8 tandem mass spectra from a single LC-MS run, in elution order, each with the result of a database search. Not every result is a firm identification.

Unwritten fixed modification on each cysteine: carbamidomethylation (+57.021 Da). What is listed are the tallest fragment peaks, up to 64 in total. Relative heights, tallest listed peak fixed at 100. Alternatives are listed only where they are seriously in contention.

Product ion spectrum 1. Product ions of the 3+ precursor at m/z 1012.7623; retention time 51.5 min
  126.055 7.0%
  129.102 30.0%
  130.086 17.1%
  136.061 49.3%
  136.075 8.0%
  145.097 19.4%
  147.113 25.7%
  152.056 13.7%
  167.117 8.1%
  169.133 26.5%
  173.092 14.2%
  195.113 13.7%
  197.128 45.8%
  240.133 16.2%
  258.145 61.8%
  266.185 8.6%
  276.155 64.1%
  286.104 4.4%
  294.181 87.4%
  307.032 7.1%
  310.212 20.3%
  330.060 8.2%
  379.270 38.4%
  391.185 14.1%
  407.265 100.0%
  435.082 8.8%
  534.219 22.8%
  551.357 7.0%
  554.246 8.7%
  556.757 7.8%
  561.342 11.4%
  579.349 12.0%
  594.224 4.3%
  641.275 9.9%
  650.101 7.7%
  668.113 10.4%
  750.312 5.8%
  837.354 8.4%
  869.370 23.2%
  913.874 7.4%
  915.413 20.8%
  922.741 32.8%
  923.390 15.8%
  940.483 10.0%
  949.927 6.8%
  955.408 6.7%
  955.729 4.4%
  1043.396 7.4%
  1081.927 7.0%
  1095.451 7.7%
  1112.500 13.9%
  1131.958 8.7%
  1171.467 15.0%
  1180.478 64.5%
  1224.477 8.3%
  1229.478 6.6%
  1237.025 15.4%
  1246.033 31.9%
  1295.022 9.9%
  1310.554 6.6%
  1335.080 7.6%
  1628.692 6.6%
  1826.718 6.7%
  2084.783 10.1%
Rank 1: TAPPVLPTGYDS[Phospho]EEEEESRPMSYDEK
Match confidence: 0.95
Modifications: phosphorylation on S12
Mass error: +0.6 ppm
Protein match: Bromodomain-containing protein 2 (Brd2, Q7JJ13)
Neutral mass: 3035.265 Da
Peak assignments: 147.11 y1, 276.16 y2, 391.19 y3, 554.25 y4, 641.28 y5, 869.37 y7, 1112.50 y9, 556.76 y9(2+), 750.31 y12(2+), 1628.69 y13, 1229.48 y20(2+), 173.09 b2, 579.35 b6, 129.10 y1-H2O, 130.09 y1-NH3, 258.15 y2-H2O, 1826.72 y15-H3PO4, 913.87 y15-H3PO4(2+), 1131.96 y19-H3PO4(2+), 1180.48 y20-H3PO4(2+), 1237.03 y21-H3PO4(2+), 1335.08 y23-H3PO4(2+), 561.34 b6-H2O, 145.10 a2, 551.36 a6, 294.18 internal PPV, 310.21 internal PVL, 407.27 internal PPVL, 534.22 internal PTGYD, 594.22 internal PMSYD, 136.08 imm. Y

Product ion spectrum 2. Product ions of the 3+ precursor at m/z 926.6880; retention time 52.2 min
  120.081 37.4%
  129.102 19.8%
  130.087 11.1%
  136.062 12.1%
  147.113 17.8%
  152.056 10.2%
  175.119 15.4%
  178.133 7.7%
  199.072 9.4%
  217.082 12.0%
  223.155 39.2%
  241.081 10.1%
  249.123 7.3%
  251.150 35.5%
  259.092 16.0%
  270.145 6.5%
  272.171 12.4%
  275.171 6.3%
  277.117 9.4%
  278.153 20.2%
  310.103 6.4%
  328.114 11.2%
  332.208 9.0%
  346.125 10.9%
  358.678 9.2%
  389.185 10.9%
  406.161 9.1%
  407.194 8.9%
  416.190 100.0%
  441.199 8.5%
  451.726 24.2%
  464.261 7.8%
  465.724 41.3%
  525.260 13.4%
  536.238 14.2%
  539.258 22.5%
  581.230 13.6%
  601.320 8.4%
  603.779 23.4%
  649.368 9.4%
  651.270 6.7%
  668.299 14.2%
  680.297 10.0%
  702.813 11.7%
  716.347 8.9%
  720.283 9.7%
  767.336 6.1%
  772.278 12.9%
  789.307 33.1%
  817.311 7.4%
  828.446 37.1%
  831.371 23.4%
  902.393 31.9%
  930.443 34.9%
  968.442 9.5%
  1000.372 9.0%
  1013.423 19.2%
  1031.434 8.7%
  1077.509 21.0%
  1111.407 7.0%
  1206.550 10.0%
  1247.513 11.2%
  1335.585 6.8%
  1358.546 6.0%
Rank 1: HIVNHDDVFEES[Phospho]EELSS[Phospho]DEEMK
Match confidence: 0.40
Other contenders: HIVNHDDVFEESEELS[Phospho]S[Phospho]DEEMK (0.35); HIVNHDDVFEES[Phospho]EELS[Phospho]SDEEMK (0.25)
Protein match: Erbin (Erbin, Q80TH2)
Neutral mass: 2777.042 Da
Peak assignments (best match): 147.11 y1, 278.15 y2, 407.19 y3, 536.24 y4, 651.27 y5, 251.15 b2, 464.26 b4, 601.32 b5, 716.35 b6, 358.68 b6(2+), 831.37 b7, 416.19 b7(2+), 930.44 b8, 465.72 b8(2+), 1077.51 b9, 539.26 b9(2+), 1206.55 b10, 603.78 b10(2+), 1335.59 b11, 668.30 b11(2+), 129.10 y1-H2O, 130.09 y1-NH3, 389.19 y3-H2O, 720.28 y6-H3PO4, 1000.37 y8-H2O, 332.21 b3-H2O, 702.81 b12-H3PO4(2+), 767.34 b13-H3PO4(2+), 223.16 a2, 241.08 internal EE-H2O, 249.12 internal FE-CO, 259.09 internal EE, 277.12 internal FE, 406.16 internal FEE, 120.08 imm. F

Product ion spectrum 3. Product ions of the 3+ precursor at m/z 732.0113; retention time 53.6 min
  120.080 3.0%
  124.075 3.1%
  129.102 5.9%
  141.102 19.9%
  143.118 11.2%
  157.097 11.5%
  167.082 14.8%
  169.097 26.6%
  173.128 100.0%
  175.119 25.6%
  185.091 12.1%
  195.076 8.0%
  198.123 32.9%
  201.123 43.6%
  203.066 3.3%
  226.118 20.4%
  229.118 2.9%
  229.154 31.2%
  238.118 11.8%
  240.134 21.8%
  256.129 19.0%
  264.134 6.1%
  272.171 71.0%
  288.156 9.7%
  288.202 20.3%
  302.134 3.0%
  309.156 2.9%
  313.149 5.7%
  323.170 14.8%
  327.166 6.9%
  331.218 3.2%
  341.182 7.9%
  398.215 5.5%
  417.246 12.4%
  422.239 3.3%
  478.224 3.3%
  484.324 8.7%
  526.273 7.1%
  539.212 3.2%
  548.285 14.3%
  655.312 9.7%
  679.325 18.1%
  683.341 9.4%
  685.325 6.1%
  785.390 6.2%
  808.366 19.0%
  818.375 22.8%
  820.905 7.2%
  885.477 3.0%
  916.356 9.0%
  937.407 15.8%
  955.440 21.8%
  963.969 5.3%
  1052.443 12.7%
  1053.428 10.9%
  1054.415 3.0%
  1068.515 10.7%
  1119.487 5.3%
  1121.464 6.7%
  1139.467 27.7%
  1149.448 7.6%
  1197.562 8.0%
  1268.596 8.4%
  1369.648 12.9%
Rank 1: SLSPAATVTAELHYEQGS[Phospho]PR
Match confidence: 0.99
Modifications: phosphorylation on S18
Mass error: +0.8 ppm
Protein match: Phospholipid transfer protein C2CD2L (C2cd2l, Q80X80)
Neutral mass: 2193.012 Da
Peak assignments: 175.12 y1, 272.17 y2, 916.36 y7, 201.12 b2, 288.16 b3, 398.22 y4-H3PO4, 526.27 y5-H3PO4, 655.31 y6-H3PO4, 818.38 y7-H3PO4, 955.44 y8-H3PO4, 478.22 y8-H3PO4(2+), 1068.52 y9-H3PO4, 1197.56 y10-H3PO4, 1268.60 y11-H3PO4, 1369.65 y12-H3PO4, 685.33 y12-H3PO4(2+), 785.39 y14-H3PO4(2+), 820.91 y15-H3PO4(2+), 173.13 a2, 141.10 internal PA-CO, 157.10 internal SP-CO, 167.08 internal SP-H2O, 169.10 internal PA, 185.09 internal SP, 238.12 internal SPA-H2O, 240.13 internal PAA, 256.13 internal SPA, 302.13 internal TAE, 327.17 internal SPAA, 341.18 internal PAAT

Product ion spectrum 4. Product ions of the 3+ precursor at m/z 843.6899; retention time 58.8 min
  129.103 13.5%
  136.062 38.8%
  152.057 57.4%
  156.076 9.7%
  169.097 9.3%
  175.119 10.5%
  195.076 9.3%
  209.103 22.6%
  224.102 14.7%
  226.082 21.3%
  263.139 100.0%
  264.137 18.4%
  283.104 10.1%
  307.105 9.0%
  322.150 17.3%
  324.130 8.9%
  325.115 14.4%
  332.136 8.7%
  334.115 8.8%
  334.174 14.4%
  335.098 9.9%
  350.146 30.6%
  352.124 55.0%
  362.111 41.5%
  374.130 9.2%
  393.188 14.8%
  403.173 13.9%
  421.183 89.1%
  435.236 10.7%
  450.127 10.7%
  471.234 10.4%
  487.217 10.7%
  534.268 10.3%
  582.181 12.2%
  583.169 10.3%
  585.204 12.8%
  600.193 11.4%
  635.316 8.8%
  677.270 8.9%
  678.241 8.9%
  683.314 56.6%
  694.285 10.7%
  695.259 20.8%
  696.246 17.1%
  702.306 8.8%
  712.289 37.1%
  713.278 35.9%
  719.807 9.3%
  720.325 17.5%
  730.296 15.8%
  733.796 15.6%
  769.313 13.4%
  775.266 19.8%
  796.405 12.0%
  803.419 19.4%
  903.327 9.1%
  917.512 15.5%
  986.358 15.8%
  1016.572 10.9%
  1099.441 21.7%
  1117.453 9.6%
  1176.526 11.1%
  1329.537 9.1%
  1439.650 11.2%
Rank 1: ENGSDNLPPS[Phospho]PGSGDQTLPDHAPF
Match confidence: 0.60
Other contenders: ENGSDNLPPSPGSGDQT[Phospho]LPDHAPF (0.15); ENGSDNLPPSPGS[Phospho]GDQTLPDHAPF (0.10)
Protein match: Tumor protein D54 (Tpd52l2, Q9CYZ2)
Neutral mass: 2528.048 Da
Peak assignments (best match): 263.14 y2, 334.17 y3, 471.23 y4, 683.31 y6, 796.41 y7, 730.30 b7, 226.08 b2-H2O, 283.10 b3-H2O, 600.19 b6-NH3, 712.29 b7-H2O, 713.28 b7-NH3, 702.31 a7, 324.13 internal DHA, 350.15 internal PDH, 362.11 internal PPS[Phospho], 374.13 internal NGSD, 421.18 internal PDHA

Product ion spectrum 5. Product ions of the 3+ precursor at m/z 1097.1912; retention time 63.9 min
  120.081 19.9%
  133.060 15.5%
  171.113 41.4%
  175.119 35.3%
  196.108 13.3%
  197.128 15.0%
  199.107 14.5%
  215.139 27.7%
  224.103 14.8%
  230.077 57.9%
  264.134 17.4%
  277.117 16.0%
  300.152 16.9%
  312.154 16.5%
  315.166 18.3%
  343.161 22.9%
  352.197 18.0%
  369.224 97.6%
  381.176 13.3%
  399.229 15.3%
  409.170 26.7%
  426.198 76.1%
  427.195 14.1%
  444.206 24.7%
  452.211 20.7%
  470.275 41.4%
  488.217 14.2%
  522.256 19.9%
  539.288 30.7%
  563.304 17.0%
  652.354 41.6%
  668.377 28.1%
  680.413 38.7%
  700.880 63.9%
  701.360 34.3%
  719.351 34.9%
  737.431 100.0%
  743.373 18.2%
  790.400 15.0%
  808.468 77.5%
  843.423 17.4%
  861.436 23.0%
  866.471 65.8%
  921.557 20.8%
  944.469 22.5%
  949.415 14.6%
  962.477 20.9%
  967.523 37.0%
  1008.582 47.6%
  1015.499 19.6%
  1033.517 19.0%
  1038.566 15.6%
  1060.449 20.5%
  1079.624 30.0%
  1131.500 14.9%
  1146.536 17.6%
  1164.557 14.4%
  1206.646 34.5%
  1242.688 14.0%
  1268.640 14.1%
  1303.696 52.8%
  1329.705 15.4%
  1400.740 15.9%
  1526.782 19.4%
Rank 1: ELSSAVS[Phospho]PPNLHSDTPTFSYASLAGPTIPPR
Match confidence: 0.65
Other contenders: ELSS[Phospho]AVSPPNLHSDTPTFSYASLAGPTIPPR (0.15); ELS[Phospho]SAVSPPNLHSDTPTFSYASLAGPTIPPR (0.10)
Protein match: Microtubule-associated protein 1A (Map1a, Q9QYR6)
Neutral mass: 3288.552 Da
Peak assignments (best match): 175.12 y1, 369.22 y3, 680.41 y6, 737.43 y7, 808.47 y8, 921.56 y9, 1008.58 y10, 1079.62 y11, 1242.69 y12, 1329.71 y13, 1268.64 y24(2+), 352.20 y3-NH3, 312.15 b3-H2O, 215.14 a2, 409.17 internal SYAS, 120.08 imm. F

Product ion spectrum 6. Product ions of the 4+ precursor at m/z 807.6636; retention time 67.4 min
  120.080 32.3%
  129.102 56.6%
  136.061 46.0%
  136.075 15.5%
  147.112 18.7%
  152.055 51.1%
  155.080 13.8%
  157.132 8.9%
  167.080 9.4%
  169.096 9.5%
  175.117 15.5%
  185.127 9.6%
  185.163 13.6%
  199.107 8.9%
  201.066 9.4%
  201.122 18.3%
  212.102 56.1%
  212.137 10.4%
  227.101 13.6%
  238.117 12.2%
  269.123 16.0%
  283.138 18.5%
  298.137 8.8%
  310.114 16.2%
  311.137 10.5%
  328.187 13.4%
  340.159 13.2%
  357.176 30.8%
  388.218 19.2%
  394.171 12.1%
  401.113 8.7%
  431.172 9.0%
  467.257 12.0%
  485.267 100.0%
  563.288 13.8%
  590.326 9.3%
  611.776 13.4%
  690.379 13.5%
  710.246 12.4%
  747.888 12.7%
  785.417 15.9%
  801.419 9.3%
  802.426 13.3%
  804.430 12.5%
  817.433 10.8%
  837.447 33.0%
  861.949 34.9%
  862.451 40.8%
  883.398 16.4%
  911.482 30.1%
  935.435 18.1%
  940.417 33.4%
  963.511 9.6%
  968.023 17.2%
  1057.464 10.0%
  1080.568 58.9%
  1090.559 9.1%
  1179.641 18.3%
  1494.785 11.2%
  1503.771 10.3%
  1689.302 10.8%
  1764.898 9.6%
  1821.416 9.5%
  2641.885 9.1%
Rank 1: KT[Phospho]PESFLGPNAALVDLDSLVSRPGPTPPGSK
Match confidence: 0.85
Other contenders: KTPES[Phospho]FLGPNAALVDLDSLVSRPGPTPPGSK (0.15)
Modifications: phosphorylation on T2
Mass error: -0.7 ppm
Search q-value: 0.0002
Protein match: Epsin-1 (Epn1, Q80VP1)
Neutral mass: 3226.625 Da
Peak assignments (best match): 147.11 y1, 388.22 y4, 485.27 y5, 837.45 y9, 1080.57 y11, 1179.64 y12, 590.33 y12(2+), 690.38 y14(2+), 1494.79 y15, 747.89 y15(2+), 804.43 y16(2+), 861.95 y17(2+), 911.48 y18(2+), 968.02 y19(2+), 310.11 b2, 883.40 b7, 940.42 b8, 611.78 b11(2+), 129.10 y1-H2O, 467.26 y5-H2O, 212.14 b2-H3PO4, 785.42 b7-H3PO4, 155.08 internal GP, 157.13 internal AL-CO, 185.13 internal AL, 199.11 internal PT, 201.12 internal SL, 212.10 internal PN, 227.10 internal PE, 269.12 internal GPN, 283.14 internal PNA, 328.19 internal LVD, 340.16 internal GPNA, 431.17 internal DLDS, 120.08 imm. F, 862.45 y17(2+) M+1

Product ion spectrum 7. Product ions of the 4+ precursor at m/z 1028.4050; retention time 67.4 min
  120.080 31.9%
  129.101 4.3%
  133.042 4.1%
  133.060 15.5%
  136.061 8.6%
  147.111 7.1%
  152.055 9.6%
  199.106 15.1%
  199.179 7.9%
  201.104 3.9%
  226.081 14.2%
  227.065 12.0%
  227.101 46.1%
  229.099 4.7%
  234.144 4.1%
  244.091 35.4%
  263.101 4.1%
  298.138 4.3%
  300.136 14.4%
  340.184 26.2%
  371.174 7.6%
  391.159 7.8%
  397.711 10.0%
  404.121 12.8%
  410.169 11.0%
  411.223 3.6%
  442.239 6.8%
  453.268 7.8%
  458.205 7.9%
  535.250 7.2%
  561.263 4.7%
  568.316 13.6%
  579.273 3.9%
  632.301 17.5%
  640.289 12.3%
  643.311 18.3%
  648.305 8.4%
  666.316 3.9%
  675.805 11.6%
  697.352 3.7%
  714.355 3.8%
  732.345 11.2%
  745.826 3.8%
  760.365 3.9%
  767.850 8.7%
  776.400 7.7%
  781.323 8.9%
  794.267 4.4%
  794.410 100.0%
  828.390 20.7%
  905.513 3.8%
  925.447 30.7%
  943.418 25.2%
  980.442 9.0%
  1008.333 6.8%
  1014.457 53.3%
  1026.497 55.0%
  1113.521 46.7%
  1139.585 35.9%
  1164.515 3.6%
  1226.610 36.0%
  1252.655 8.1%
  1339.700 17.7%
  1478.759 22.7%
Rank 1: DQCCSGKGDMS[Phospho]DEDDENEFFDAPEIITMPENLGHK
Match confidence: 0.80
Other contenders: DQCCS[Phospho]GKGDMSDEDDENEFFDAPEIITMPENLGHK (0.10)
Protein match: Oxysterol-binding protein 1 (Osbp, Q3B7Z2)
Neutral mass: 4109.591 Da
Peak assignments (best match): 147.11 y1, 568.32 y5, 697.35 y6, 794.41 y7, 397.71 y7(2+), 925.45 y8, 1026.50 y9, 1139.59 y10, 1252.66 y11, 1478.76 y13, 244.09 b2, 404.12 b3, 1008.33 b9, 129.10 y1-H2O, 340.18 y6-H2O(2+), 776.40 y7-H2O, 226.08 b2-H2O, 227.07 b2-NH3, 199.11 internal PE-CO, 201.10 internal MP-CO, 227.10 internal PE, 229.10 internal MP, 263.10 internal FD, 298.14 internal APE, 391.16 internal NEF, 410.17 internal FFD, 411.22 internal APEI, 453.27 internal PEII, 648.31 internal PENLGH, 120.08 imm. F, 133.04 imm. C(cam)

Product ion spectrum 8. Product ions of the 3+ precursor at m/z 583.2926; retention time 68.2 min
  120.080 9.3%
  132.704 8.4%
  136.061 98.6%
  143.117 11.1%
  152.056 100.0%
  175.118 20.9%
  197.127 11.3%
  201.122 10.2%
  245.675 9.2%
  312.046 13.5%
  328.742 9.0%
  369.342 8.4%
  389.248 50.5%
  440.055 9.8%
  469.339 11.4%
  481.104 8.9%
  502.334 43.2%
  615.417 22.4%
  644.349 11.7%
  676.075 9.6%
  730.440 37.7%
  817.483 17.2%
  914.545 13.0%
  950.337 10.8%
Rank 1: GNAS[Phospho]PVLDPSDLILTR
Match confidence: 0.90
Modifications: phosphorylation on S4
Mass error: +0.4 ppm
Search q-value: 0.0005
Protein match: GPN-loop GTPase 1 (Gpn1, Q8VCE2)
Neutral mass: 1746.856 Da
Peak assignments: 175.12 y1, 389.25 y3, 502.33 y4, 615.42 y5, 730.44 y6, 817.48 y7, 914.55 y8

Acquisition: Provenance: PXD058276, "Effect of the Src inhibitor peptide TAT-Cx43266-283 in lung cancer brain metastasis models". The sample was prepared from Mus musculus. Conditions of this sample: extract: phosphopeptides (titanium dioxide enrichment). The protease used was trypsin. Data were collected on Q Exactive.